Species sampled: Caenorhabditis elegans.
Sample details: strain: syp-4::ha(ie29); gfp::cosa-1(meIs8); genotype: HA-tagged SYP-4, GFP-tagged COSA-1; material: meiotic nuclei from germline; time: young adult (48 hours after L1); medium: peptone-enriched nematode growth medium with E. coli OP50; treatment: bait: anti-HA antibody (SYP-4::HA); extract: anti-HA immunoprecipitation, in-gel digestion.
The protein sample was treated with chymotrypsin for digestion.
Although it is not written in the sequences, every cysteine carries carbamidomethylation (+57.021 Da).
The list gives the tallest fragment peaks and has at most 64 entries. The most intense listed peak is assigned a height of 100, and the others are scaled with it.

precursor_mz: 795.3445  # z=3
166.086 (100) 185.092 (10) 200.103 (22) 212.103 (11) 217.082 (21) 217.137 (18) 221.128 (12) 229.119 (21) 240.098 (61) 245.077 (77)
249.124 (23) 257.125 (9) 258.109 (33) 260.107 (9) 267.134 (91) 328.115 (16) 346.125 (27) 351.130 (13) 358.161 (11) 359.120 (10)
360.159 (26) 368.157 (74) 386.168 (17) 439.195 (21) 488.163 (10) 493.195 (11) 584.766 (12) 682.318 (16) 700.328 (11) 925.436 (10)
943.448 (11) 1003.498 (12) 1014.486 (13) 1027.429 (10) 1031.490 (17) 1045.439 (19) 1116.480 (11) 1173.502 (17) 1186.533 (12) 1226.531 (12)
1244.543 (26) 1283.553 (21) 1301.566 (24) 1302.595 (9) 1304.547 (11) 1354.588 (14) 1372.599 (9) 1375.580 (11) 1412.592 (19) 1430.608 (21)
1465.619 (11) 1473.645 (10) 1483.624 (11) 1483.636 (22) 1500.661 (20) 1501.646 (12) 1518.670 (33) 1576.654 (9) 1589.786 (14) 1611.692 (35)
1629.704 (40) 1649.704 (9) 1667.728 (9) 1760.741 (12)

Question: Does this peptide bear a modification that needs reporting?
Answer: No.

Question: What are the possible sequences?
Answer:
1) EQQAKDKDAGDDEAQMIDETF	high

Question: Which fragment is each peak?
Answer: 166.086 y1, 200.103 internal QA, 217.082 internal DE-28, 229.119 internal ID, 240.098 b2-18, 245.077 internal DE, 249.124 y2-18, 257.125 internal QQ, 258.109 b2, 260.107 internal QM, 267.134 y2, 328.115 internal DET-18, 346.125 internal DET, 358.161 internal IDE, 359.120 internal DAGD, 360.159 internal MID, 368.157 b3-18, 386.168 b3, 439.195 b4-18, 493.195 y4-18, 584.766 b11-18(2+), 682.318 b6-18, 700.328 b6, 925.436 b8-18, 943.448 b8, 1014.486 b9, 1186.533 b11, 1283.553 b12-18, 1301.566 b12, 1412.592 b13-18, 1430.608 b13, 1473.645 a14, 1483.624 b14-18, 1501.646 b14, 1611.692 b15-18, 1629.704 b15, 1760.741 b16

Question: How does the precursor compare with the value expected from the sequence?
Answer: The m/z calculates to 795.3447, so the error is -0.2 ppm.

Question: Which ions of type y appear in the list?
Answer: y1 and y2.

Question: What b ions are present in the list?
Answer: b2, b3, b6, b8, b9, b11, b12, b13, b14, b15 and b16.